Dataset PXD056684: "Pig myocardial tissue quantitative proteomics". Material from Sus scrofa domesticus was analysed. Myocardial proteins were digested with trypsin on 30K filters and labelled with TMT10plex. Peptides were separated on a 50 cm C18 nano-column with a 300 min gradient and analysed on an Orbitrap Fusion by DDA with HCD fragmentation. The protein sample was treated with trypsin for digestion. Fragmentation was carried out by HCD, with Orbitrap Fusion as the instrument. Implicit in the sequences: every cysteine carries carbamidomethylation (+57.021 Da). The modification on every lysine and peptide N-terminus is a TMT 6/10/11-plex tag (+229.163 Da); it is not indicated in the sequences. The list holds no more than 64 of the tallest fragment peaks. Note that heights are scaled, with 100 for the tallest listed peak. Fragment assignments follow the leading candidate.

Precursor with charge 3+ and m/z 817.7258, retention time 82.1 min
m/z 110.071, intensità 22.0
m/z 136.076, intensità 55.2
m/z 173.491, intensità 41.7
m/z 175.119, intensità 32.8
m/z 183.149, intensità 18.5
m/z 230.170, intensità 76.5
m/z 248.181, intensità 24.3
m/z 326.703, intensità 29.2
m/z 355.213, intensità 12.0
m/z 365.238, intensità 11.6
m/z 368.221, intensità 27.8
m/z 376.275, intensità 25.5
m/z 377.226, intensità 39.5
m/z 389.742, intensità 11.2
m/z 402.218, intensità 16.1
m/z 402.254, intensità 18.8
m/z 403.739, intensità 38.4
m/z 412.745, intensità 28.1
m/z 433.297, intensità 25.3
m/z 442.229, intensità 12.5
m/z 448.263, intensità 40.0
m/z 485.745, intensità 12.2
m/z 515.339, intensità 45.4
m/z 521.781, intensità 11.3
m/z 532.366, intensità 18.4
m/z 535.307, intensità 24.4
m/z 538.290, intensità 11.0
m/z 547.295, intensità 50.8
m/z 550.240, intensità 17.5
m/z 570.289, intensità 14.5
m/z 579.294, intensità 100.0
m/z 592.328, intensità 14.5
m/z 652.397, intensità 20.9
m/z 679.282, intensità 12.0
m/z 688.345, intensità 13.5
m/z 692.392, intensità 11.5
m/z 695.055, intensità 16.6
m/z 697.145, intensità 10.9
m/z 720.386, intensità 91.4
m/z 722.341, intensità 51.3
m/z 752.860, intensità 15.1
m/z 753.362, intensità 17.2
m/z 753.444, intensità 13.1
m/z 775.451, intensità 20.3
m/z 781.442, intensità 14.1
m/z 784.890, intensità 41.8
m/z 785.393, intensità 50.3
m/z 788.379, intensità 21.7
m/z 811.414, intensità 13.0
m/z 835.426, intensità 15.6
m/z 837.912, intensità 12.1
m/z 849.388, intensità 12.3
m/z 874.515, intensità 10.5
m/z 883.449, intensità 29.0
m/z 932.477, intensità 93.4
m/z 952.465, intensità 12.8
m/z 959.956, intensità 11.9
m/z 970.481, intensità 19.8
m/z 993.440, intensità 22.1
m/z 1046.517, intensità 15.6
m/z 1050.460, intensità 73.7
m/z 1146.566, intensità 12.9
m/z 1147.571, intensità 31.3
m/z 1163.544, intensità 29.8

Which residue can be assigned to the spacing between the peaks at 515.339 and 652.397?
Difference 137.058, in line with histidine (H) (residue mass 137.059).

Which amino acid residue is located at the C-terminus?
R, arginine.

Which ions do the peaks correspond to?
175.119 → y1 +R
550.240 → y4 +SQC
679.282 → y5 +E
849.388 → y7 +GI
993.440 → y9 +GS
1050.460 → y10 +G
1163.544 → y11 +L
402.254 → b2 +TA
515.339 → b3 +I
652.397 → b4 +H
326.703 → b4++
753.444 → b5 +T
377.226 → b5++
412.745 → b6++ +A
448.263 → b7++ +A
521.781 → b8++ +M(+15.99)
579.294 → b9++ +D
368.221 → b5-H2O++
403.739 → b6-H2O++
570.289 → b9-H2O++
110.071 → immonium H
230.170 → whole tag

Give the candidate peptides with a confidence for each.
TAIHTAAM(+15.99)DMLGGSGIESQCR
Probability correct: 0.98

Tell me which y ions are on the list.
y1, y4, y5, y7, y9, y10 and y11.

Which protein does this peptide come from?
Hydroxysteroid dehydrogenase-like protein 2 (A0A8D1J0J6), residues 360 to 380 (other genes whose proteins hold it: 9).

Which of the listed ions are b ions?
b2, b3, b4, b5, b6, b7, b8 and b9.

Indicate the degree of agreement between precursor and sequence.
The mass error is 0.0 ppm, as the calculated m/z is 817.7258.